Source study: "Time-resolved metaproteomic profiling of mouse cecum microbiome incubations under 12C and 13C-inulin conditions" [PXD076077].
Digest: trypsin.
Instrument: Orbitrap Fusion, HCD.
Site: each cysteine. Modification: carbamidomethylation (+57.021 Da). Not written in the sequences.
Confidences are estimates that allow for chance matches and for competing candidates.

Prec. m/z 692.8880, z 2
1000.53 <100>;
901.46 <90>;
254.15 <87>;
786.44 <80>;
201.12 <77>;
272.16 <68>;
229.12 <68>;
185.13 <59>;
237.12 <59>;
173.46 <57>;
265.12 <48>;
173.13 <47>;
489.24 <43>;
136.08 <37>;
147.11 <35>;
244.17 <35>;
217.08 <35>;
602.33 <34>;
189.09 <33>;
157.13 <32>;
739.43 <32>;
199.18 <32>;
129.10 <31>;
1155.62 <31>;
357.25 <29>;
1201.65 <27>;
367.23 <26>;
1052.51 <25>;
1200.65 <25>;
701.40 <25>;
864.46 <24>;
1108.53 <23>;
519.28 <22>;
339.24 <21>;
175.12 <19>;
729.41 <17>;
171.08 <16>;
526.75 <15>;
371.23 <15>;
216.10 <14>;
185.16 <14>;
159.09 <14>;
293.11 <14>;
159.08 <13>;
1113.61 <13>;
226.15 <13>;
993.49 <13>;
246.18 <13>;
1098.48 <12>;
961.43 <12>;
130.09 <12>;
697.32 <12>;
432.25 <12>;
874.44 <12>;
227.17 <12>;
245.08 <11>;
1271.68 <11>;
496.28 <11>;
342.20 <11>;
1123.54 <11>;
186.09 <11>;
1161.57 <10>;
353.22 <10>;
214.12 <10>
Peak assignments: 147.11 -> y(1)+; 246.18 -> y(2)+; 432.25 -> y(4)+; 519.28 -> y(5)+; 729.41 -> y(7)+; 786.44 -> y(8)+; 901.46 -> y(9)+; 1000.53 -> y(10)+; 1113.61 -> y(11)+; 1200.65 -> y(12)+; 1271.68 -> y(13)+; 185.13 -> b(2)+; 272.16 -> b(3)+; 129.10 -> y(1)-H2O+; 130.09 -> y(1)-NH3+; 254.15 -> b(3)-H2O+; 367.23 -> b(4)-H2O+; 157.13 -> a(2)+; 244.17 -> a(3)+; 371.23 -> int(ASIV); 1201.65 -> y(12)+ iso1
Possible identities: {"IASIVDGPISGEVK": "99%"}
Calculated monoisotopic mass: 1383.7609 Da | Precursor mass error: +0.4 ppm | Intensity explained: 43% | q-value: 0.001 | Measured neutral mass: 1383.761 Da | Cleavage: one end was not made by the enzyme | Order not fixed by the main ion series: P8-I9, G11-E12